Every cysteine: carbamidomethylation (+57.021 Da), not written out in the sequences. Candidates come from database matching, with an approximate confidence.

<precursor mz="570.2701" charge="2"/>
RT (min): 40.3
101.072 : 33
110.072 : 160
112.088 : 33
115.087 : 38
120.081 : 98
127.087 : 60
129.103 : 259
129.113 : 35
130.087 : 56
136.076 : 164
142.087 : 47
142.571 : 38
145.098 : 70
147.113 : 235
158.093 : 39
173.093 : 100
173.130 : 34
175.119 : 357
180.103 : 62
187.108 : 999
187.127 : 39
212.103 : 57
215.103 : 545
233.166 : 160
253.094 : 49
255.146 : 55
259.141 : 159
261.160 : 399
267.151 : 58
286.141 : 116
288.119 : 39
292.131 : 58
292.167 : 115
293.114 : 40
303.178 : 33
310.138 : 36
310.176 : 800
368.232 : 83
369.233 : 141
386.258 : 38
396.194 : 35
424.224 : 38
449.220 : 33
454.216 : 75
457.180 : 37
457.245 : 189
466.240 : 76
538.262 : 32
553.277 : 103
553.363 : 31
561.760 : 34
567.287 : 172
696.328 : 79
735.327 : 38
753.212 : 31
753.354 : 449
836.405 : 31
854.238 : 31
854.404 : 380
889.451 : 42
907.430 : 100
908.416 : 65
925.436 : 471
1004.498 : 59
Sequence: DVATGETYQR [very high, 99%]
Calculated monoisotopic mass: 1138.5255 Da; Mass error: +0.2 ppm; Matched intensity: 54%; Neutral mass: 1138.526 Da; Specificity: one end was not made by the enzyme; Order taken from the database: D1-V2
Annotation:
175.119  y1
303.178  y2
466.240  y3
567.287  y4
696.328  y5
753.354  y6
854.404  y7
925.436  y8
215.103  b2
286.141  b3
158.093  y1-NH3
449.220  y3-NH3
836.405  y7-H2O
907.430  y8-H2O
908.416  y8-NH3
454.216  y8-H2O^2
187.108  a2
561.760  precursor-NH3^2
145.098  internal AT-CO
173.093  internal AT
288.119  internal TGE
292.131  internal YQ
101.072  imm(Q)
112.088  imm(R-NH3)
129.113  imm(R)
136.076  imm(Y)

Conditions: The peptides come from proteins digested with trypsin. The peptide ions were fragmented by HCD.